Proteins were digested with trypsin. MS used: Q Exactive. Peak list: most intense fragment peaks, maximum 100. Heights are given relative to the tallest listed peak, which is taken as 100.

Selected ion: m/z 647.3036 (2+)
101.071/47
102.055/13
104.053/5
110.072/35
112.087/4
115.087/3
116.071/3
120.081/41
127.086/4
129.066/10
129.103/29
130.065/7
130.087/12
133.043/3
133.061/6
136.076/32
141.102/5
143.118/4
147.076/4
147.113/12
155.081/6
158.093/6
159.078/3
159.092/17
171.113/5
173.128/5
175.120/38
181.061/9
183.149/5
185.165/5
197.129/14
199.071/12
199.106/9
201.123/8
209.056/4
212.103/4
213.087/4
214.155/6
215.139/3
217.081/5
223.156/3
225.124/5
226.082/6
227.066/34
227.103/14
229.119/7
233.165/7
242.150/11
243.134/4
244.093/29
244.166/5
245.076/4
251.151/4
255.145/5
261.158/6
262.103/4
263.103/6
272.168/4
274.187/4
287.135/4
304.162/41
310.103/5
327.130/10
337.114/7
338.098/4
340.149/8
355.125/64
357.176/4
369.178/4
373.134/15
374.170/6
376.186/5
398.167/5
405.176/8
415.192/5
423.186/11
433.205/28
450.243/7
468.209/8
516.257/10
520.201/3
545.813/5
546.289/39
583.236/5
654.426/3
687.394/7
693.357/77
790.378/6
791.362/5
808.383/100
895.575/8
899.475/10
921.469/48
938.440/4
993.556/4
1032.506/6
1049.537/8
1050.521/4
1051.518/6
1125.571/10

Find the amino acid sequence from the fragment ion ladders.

Precursor record: m/z 647.3036 | charge 2+ | neutral mass 1292.593 Da.

Start at 19.018 (water plus a proton) and follow the y series from the C-terminus:
y1 175.120: +156.102 = R
y2 304.162: +129.042 = E
y3 433.205: +129.043 = E
y4 546.289: +113.084 = L/I
y5 693.357: +147.068 = F
y6 808.383: +115.026 = D
y7 921.469: +113.086 = L/I
y8 1049.537: +128.068 = Q
Difference between MH+ and the last y ion: 244.06 = a gap that fits D + E (order open)

The b series goes from the N-terminus, and its starting value is a proton (1.007):
b2 245.076: +244.069 = a gap that fits D + E, or M(+15.99) + P (order open)
b3 373.134: +128.058 = Q

So far the sequence reads [244.069 Da]QLDFLEER, with masses in place of the unread parts. Any L could be I.

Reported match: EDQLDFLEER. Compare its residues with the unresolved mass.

244.069 = ED (calculated 244.070)
The whole peptide comes to 1292.588 Da, against 1292.593 measured.

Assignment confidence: confident, 99%
Fragment ions:
m/z 101.071: imm. Q
m/z 102.055: a1
m/z 112.087: imm. R-17
m/z 120.081: imm. F
m/z 158.093: y1-17
m/z 175.120: y1
m/z 201.123: int. LD-28
m/z 214.155: int. QL-28
m/z 215.139: int. LE-28
m/z 217.081: a2
m/z 225.124: int. LE-18
m/z 227.066: b2-18
m/z 229.119: int. LD
m/z 233.165: int. FL-28
m/z 242.150: int. QL
m/z 243.134: int. LE
m/z 244.093: int. DQ
m/z 245.076: b2
m/z 261.158: int. FL
m/z 263.103: int. DF
m/z 287.135: y2-17
m/z 304.162: y2
m/z 355.125: b3-18
m/z 357.176: int. DQL
m/z 373.134: b3
m/z 376.186: int. LDF
m/z 415.192: y3-18
m/z 433.205: y3
m/z 468.209: b4-18
m/z 516.257: y8-18^2
m/z 546.289: y4
m/z 583.236: b5-18
m/z 693.357: y5
m/z 790.378: y6-18
m/z 791.362: y6-17
m/z 808.383: y6
m/z 921.469: y7
m/z 1032.506: y8-17
m/z 1049.537: y8